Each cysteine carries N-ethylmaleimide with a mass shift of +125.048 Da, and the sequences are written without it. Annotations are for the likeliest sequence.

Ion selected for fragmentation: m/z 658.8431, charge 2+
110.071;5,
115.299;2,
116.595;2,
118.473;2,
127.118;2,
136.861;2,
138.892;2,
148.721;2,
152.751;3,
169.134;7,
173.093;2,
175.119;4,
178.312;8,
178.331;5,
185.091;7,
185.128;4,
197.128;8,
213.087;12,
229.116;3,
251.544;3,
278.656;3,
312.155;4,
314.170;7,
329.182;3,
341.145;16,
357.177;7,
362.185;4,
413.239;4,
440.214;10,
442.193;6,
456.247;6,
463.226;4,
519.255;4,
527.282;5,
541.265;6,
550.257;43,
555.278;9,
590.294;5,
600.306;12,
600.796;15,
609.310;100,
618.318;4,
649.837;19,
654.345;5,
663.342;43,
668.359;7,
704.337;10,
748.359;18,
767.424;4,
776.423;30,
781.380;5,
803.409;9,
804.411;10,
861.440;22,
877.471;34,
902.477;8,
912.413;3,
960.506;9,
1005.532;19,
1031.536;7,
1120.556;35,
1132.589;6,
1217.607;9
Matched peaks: 169.134 is a2 | 175.119 is y1 | 185.091 is internal-PD-28 | 197.128 is b2 | 213.087 is internal-PD | 312.155 is b3 | 341.145 is internal-PDQ | 440.214 is b4 | 442.193 is internal-PDQT | 463.226 is y4 | 541.265 is b5 | 550.257 is y5 | 555.278 is internal-PDQTL | 600.306 is y11-18(2+) | 600.796 is y11-17(2+) | 609.310 is y11(2+) | 649.837 is precursor-18(2+) | 654.345 is b6 | 663.342 is y6 | 668.359 is internal-PDQTLI | 767.424 is b7 | 776.423 is y7 | 877.471 is y8 | 1005.532 is y9 | 1120.556 is y10 | 1217.607 is y11
Peptide call: VPDQTLISNSSR (confidence 99%)
Modifications: none
Elemental formula: C54H93N17O21
Calculated mass: 1315.6732 Da
Cleavages seen: 9 of 11
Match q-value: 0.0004
Measured neutral mass: 1315.672 Da
Order taken from the database: N9-S11

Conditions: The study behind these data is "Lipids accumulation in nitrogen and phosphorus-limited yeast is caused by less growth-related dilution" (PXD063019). Species listed for the study: Yarrowia lipolytica and Rhodotorula toruloides. Conditions of this sample: strain: IFO0880; material: cells; method: label-free data-dependent acquisition, Orbitrap Fusion Lumos. The enzyme used for digestion was trypsin. Ion dissociation was performed by HCD.